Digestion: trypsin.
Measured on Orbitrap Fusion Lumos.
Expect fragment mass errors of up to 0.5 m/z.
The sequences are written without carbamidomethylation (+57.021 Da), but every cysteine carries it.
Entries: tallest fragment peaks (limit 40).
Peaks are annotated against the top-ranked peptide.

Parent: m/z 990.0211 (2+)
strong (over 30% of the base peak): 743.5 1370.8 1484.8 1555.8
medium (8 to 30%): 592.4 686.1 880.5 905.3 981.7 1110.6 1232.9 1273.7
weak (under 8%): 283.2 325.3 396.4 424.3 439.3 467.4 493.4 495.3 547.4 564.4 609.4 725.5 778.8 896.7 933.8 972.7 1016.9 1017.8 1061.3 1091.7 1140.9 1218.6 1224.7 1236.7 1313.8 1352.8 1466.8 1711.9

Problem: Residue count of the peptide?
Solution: It has 19 residues.

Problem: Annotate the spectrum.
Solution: [(547.4, "y5+"), (743.5, "y7+"), (880.5, "y8+"), (1110.6, "y10+"), (1273.7, "y11+"), (1370.8, "y12+"), (686.1, "y12++"), (1484.8, "y13+"), (1555.8, "y14+"), (1711.9, "y16+"), (905.3, "y17++"), (933.8, "y18++"), (325.3, "b4+"), (424.3, "b5+"), (495.3, "b6+"), (609.4, "b7+"), (1236.7, "b12+"), (725.5, "y7-H2O+"), (1352.8, "y12-H2O+"), (1466.8, "y13-H2O+"), (592.4, "b7-NH3+"), (1218.6, "b12-H2O+"), (396.4, "a5+"), (467.4, "a6+")]

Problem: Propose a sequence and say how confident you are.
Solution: LGPGVANPYETHPVTLASR (99%)